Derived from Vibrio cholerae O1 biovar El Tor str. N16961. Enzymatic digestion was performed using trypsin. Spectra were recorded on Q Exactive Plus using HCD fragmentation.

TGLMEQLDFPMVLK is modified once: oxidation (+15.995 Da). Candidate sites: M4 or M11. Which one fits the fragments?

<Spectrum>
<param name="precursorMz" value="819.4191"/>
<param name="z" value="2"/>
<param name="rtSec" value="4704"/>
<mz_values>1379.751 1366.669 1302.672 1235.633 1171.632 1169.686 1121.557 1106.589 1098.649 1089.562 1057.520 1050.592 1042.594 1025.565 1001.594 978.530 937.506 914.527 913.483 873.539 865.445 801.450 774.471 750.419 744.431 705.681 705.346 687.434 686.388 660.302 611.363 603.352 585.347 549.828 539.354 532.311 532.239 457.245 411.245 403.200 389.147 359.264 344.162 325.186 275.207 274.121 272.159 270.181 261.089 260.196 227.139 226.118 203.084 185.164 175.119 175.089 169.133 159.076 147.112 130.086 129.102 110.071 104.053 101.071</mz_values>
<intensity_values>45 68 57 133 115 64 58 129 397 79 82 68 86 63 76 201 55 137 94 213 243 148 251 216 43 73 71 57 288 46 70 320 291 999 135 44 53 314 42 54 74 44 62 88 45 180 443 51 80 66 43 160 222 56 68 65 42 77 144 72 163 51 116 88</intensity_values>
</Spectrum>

The peptide is TGLMEQLDFPM(ox)VLK; the site is M11. Supporting ion data: y5 at 603.352, y6 at 750.419 and y7 at 865.445. Fit: M11, not M4.

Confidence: 99%
Peak labels: imm Q at 101.071, imm M at 104.053, y1-H2O at 129.102, y1-NH3 at 130.086, y1 at 147.112, b2 at 159.076, y2 at 260.196, b3 at 272.159, int. PM(ox)V at 344.162, y3 at 359.264, int. MEQ at 389.147, b4 at 403.200, int. PM(ox)VL at 457.245, b5 at 532.239, y5-CH4SO at 539.354, y5 at 603.352, b6 at 660.302, y6 at 750.419, y7-CH4SO at 801.450, y7 at 865.445, y8-CH4SO at 914.527, y8 at 978.530, y9-CH4SO at 1042.594, y9-NH3 at 1089.562, y9 at 1106.589, y10-CH4SO at 1171.632, y10 at 1235.633, y11-CH4SO at 1302.672, y11 at 1366.669